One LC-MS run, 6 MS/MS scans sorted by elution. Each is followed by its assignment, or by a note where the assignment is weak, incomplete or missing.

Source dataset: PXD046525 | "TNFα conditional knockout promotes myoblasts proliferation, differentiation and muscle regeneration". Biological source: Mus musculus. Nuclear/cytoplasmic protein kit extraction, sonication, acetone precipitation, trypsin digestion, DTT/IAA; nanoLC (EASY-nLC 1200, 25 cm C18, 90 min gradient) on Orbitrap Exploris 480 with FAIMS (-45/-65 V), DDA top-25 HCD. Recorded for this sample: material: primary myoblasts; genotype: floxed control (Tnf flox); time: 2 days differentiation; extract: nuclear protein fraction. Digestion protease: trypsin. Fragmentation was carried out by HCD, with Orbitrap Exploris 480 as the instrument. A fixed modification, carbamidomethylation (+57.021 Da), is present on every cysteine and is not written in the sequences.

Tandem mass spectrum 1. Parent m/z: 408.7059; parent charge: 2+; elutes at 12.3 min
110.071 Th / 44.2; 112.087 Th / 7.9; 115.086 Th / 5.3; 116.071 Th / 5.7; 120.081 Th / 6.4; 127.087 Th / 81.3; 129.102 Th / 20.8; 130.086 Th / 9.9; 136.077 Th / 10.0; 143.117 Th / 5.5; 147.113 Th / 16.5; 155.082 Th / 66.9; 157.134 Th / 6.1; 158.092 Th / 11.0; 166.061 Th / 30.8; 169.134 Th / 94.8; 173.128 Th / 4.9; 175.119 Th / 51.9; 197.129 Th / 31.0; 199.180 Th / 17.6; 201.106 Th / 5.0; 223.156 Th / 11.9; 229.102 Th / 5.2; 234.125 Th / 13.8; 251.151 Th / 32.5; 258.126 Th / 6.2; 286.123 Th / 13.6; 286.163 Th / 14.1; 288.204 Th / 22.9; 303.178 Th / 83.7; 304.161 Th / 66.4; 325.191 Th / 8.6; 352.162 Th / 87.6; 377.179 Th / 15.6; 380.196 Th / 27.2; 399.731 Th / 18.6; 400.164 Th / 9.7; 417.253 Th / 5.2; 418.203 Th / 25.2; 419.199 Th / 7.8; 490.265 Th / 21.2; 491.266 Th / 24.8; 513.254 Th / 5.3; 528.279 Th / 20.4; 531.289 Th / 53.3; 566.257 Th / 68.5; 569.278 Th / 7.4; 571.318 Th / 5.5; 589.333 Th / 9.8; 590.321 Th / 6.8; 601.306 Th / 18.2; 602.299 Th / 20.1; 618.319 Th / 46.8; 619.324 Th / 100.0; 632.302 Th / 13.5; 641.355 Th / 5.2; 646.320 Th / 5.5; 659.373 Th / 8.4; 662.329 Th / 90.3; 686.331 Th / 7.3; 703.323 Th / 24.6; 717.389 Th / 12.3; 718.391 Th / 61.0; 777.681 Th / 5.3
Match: GPMLDQR (0.50) / GPMIDQR (0.50)
Fragment annotation, taking the likeliest candidate:
immonium R-NH3 112.087
a2 127.087
b2 155.082
y1-NH3 158.092
y1 175.119
a3 258.126
b3 286.123
y2 303.178
y6++ 380.196
y3 418.203
y4 531.289
y5 662.329

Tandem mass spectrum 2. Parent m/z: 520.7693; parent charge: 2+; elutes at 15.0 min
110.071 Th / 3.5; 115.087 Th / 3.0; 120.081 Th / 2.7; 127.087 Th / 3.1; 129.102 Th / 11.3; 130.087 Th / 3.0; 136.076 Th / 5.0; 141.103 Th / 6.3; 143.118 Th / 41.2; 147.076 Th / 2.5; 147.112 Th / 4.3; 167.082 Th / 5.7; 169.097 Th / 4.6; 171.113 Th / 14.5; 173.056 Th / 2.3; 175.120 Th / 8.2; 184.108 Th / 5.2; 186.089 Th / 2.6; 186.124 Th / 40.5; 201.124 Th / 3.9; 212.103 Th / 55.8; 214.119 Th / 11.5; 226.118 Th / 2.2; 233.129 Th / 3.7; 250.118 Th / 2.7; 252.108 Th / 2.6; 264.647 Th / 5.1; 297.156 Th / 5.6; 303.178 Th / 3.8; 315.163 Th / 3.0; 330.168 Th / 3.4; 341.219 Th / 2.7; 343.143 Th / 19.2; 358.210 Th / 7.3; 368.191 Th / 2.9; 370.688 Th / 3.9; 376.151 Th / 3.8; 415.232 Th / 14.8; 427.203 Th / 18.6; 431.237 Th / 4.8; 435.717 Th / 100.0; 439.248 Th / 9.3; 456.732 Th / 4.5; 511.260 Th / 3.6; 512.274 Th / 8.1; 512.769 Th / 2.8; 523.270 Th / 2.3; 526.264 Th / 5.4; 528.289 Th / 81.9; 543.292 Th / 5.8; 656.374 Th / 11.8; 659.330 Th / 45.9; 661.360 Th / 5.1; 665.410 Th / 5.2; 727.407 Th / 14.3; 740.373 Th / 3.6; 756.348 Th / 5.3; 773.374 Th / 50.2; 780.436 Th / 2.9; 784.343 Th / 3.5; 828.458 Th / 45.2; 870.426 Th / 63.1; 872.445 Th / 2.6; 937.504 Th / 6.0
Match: AVPNMPQQR (0.99)
Mass error: +0.7 ppm; Intensity explained: 63%; Organism: Mus musculus; Residues whose order the peaks leave open: A1-V2
Fragment annotation:
a2 143.118
b2 171.113
y1 175.120
internal PN-CO 184.108
internal PN 212.103
internal PQ 226.118
y4++ 264.647
y2 303.178
y5++ 330.168
internal PNM 343.143
y7-NH3++ 427.203
y3 431.237
y7++ 435.717
y4-NH3 511.260
y4 528.289
y5 659.330
y6-NH3 756.348
y6 773.374
y7 870.426
Probable second peptide in the scan: NVTAIQGPGGK (2+, m/z 521.29): y1 147.112, b2 214.119, y4 358.210, y5 415.232, y6 543.292, y7 656.374, y8 727.407, y9 828.458

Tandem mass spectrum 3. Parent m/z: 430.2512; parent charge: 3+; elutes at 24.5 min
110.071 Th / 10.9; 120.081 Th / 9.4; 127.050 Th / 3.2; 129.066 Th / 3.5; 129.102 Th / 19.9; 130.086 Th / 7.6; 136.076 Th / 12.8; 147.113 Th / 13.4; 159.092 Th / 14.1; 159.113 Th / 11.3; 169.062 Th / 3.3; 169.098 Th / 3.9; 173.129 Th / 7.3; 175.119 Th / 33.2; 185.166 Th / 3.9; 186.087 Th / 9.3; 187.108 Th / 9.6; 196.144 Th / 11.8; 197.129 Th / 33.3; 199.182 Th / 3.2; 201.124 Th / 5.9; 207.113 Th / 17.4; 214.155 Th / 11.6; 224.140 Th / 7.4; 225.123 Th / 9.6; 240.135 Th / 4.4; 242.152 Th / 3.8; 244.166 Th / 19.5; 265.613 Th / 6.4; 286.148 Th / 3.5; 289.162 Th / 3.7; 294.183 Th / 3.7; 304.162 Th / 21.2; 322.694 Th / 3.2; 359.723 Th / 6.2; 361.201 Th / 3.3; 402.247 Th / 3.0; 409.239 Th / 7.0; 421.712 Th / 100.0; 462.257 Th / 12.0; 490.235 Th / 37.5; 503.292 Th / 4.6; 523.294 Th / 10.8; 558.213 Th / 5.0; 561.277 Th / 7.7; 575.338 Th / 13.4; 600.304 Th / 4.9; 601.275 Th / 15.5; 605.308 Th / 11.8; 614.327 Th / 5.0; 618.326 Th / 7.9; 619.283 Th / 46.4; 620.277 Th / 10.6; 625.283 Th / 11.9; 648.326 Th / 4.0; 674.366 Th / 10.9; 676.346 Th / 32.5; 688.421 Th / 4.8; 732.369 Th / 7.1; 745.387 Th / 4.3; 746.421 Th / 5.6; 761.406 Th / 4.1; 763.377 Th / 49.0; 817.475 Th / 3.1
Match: HLREPIALDPK (0.90)
Mass error: +1.4 ppm; Intensity explained: 12%; Organism: Mus musculus; Residues whose order the peaks leave open: H1-A7, L8-D9
Fragment annotation:
immonium H 110.071
y1-H2O 129.102
y1-NH3 130.086
y1 147.113
y2 244.166
b7++ 409.239
b9++ 523.294
b7 817.475

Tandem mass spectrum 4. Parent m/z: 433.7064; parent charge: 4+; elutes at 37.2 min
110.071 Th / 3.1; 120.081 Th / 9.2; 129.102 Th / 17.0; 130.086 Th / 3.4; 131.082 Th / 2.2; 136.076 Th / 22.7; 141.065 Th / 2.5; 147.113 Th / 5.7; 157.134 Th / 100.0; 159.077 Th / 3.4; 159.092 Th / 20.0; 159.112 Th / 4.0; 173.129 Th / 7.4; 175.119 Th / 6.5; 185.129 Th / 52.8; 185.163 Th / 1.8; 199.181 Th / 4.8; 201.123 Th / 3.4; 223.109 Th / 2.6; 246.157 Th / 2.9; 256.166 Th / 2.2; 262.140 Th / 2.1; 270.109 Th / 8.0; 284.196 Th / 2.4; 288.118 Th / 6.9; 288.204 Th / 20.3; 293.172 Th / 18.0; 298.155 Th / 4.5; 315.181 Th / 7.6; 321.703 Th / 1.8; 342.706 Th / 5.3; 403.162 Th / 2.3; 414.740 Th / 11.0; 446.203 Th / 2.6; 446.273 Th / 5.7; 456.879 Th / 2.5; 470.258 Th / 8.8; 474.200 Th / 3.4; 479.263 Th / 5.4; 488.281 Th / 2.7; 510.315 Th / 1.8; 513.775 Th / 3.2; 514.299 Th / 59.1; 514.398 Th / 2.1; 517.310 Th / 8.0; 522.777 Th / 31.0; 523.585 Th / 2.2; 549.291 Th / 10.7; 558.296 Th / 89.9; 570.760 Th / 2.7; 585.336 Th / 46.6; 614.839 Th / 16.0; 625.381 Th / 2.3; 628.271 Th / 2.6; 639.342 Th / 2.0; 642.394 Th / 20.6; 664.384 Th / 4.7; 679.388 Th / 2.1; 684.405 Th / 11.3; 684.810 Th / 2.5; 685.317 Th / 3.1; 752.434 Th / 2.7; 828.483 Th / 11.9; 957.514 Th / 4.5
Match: YSLLDHGEGHFDVDK (0.90)
Mass error: +3.7 ppm; Intensity explained: 11%; Organism: Mus musculus; Residues whose order the peaks leave open: S2-L3, H6-V13
Fragment annotation:
immonium H 110.071
immonium F 120.081
y1-H2O 129.102
y1-NH3 130.086
immonium Y 136.076
y1 147.113
a2 223.109
y2 262.140
y12+++ 456.879
y14+++ 523.585
y10++ 570.760
y11++ 628.271
y12++ 684.810
y12++ 13C 685.317
Probable second peptide in the scan: ALASEWKPEIR (3+, m/z 433.91): y1 175.119, b2 185.129, b3 256.166, y2 288.204, y4 514.299, y5 642.394, y7 957.514

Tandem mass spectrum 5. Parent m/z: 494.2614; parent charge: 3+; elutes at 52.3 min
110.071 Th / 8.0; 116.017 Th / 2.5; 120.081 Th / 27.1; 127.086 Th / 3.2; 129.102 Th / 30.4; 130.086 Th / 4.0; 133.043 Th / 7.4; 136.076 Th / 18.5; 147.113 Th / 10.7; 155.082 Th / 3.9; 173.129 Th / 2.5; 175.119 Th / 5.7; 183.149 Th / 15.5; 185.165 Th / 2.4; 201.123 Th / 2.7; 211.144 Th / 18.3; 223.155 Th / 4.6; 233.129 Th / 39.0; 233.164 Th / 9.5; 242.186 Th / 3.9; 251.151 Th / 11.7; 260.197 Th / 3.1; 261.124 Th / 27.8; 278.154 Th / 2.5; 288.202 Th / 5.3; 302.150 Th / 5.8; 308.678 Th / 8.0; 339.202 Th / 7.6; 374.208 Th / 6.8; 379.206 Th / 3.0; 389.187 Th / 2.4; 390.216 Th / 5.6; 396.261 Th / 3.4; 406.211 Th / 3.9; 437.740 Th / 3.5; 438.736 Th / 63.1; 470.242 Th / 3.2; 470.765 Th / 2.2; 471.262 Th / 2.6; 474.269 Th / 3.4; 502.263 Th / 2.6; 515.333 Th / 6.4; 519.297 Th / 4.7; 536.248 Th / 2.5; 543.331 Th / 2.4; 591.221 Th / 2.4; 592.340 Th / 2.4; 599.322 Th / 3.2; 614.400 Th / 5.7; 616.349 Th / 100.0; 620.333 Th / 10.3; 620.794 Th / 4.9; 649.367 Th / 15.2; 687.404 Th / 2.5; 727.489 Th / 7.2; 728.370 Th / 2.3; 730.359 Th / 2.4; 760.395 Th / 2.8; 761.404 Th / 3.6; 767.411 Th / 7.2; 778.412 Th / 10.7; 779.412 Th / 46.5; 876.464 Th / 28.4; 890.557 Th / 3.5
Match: KIPGFCEGGFQIK (0.90)
Mass error: +5.4 ppm; Intensity explained: 19%; Organism: Mus musculus; Residues whose order the peaks leave open: K1-I2, P3-G4, G9-Q11
Fragment annotation:
immonium F 120.081
y1-H2O 129.102
y1-NH3 130.086
immonium C(cam) 133.043
y1 147.113
b2 242.186
y2 260.197
b4 396.261
a5 515.333
b5 543.331
y5 592.340
y6 649.367
y7-H2O 760.395
y7 778.412

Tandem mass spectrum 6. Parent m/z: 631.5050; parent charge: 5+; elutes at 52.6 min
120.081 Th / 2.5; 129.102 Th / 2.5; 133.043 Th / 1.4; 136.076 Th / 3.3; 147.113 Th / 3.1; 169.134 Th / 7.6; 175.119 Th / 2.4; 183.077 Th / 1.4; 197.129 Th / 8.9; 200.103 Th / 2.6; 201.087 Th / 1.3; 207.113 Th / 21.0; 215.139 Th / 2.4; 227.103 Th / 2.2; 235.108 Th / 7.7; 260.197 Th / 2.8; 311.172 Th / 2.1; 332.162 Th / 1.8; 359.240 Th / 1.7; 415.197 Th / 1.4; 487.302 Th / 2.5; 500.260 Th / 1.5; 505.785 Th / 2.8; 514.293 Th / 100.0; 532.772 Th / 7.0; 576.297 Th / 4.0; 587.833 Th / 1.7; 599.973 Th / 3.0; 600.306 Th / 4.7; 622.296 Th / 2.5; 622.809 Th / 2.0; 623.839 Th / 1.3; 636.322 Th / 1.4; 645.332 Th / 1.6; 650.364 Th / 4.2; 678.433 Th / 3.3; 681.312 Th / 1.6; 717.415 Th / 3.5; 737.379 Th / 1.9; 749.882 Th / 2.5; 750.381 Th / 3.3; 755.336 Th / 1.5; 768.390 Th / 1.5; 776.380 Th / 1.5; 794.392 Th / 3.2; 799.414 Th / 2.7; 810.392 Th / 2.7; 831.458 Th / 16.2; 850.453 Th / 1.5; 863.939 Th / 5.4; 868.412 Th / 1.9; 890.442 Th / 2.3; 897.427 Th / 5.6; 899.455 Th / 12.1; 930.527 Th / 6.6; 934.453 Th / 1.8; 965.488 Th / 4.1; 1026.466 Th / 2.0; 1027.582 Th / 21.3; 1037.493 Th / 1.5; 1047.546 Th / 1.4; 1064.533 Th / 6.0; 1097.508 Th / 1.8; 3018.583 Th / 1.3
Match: VQHLALHAFHNTEVEAMQAESCYQLAR (0.90)
Mass error: -1.1 ppm; Intensity explained: 23%; Organism: Mus musculus; Residues whose order the peaks leave open: V1-E13, M17-Q18, L25-A26
Fragment annotation:
immonium F 120.081
immonium C(cam) 133.043
immonium Y 136.076
y1 175.119
y3 359.240
y4 487.302
b13+++ 500.260
b15+++ 576.297
b16+++ 599.973
b16+++ 13C 600.306
y5 650.364
b13++ 749.882
b13++ 13C 750.381
b14++ 799.414
y6 810.392
b15++ 863.939
b16-H2O++ 890.442
y7 897.427
b16++ 899.455
y8 1026.466
b19++ 1064.533
y9 1097.508
Probable second peptide in the scan: SFPVNSDVGVLK (2+, m/z 631.34): y1 147.113, b2 235.108, y2 260.197, b3 332.162, y7 717.415, y8 831.458, y9 930.527, y10 1027.582